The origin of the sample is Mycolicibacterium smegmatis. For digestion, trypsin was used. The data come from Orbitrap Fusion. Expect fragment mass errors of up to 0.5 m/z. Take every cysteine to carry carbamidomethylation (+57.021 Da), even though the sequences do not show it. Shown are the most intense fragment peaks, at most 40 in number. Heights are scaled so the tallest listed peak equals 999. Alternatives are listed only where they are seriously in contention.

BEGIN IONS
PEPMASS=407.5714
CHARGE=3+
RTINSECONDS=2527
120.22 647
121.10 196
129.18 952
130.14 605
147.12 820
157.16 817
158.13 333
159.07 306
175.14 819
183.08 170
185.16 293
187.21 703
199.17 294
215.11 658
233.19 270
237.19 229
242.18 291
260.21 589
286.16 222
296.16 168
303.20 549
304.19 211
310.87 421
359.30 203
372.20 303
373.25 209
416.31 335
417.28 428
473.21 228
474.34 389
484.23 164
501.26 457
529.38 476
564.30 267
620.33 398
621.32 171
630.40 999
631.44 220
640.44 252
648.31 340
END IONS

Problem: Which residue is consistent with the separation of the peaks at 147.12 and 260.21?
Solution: Peak-to-peak difference 113.09; matches leucine or isoleucine (L/I), residue mass 113.08.

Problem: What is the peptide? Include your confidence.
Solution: {"TNREFVTLLK": "confident"}

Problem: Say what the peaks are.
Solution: y1 (147.12) | imm. F (120.22) | y2 (260.21) | b4 (501.26) | y4 (474.34) | b5 (648.31) | b3 (372.20) | b2-NH3 (199.17) | y2-H2O (242.18) | y3 (373.25) | b4-NH3 (484.23)